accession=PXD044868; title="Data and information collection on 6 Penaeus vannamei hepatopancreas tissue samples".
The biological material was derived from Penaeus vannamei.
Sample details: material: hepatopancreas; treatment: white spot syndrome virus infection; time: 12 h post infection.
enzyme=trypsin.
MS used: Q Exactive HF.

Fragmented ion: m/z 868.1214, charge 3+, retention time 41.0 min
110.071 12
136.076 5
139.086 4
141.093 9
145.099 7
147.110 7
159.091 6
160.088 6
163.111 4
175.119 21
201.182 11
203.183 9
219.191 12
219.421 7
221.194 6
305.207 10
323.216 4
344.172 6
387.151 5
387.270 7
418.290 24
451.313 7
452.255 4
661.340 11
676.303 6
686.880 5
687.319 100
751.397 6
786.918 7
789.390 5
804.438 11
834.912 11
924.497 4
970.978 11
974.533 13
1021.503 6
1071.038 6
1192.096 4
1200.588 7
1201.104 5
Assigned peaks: {"175.119": "y1 +R", "676.303": "y6", "789.390": "y7 +I", "686.880": "b6²⁺", "751.397": "b7²⁺ +E", "786.918": "b8²⁺ +A"}
ID: (+304.21)-K(+304.21)FETEEEALQIANNSDR - 0.90
Theoretical neutral mass: 2601.3496 Da | Precursor error: -2.8 ppm | Explained intensity: 12% | Backbone bonds with an ion: 6 of 16 | From protein: Succinate-semialdehyde dehydrogenase (C7M84_004130, A0A423TLB5) | Location: 425-441 | Observed mass: 2601.342 Da | Order not fixed by the main ion series: K1-E6, L9-Q10, A12-D16